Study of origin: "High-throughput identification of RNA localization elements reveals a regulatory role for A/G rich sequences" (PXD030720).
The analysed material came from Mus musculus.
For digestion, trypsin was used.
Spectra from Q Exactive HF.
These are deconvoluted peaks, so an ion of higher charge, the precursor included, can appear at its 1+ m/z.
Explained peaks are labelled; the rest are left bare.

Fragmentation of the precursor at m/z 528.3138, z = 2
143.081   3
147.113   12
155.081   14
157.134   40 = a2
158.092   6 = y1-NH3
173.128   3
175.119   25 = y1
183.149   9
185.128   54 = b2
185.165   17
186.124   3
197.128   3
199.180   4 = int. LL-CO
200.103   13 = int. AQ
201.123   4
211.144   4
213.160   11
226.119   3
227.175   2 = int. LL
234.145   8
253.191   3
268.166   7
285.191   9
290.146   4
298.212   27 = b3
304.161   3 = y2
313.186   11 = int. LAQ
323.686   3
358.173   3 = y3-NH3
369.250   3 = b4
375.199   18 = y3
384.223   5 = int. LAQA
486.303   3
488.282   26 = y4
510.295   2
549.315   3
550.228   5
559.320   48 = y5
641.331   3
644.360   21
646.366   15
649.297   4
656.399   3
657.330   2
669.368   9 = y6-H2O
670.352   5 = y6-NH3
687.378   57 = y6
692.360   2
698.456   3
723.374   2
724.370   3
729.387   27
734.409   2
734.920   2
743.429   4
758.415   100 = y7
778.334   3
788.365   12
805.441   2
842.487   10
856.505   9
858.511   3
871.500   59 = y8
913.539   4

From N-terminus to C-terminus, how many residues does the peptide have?
10 residues in total.

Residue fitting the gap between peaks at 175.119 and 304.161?
Subtraction gives 129.042, which matches the residue mass of glutamate (E) (129.043).

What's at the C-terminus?
Arginine (R)

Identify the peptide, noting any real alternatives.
{"ALLAQAIAER": 0.99}

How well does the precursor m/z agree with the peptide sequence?
The calculated value is m/z 528.3140, and the resulting error is -0.4 ppm.

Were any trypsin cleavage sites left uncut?
Zero missed sites.

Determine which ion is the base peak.
mz=758.415; ion=y7; description=the last 7 residues (AQAIAER), charge 1+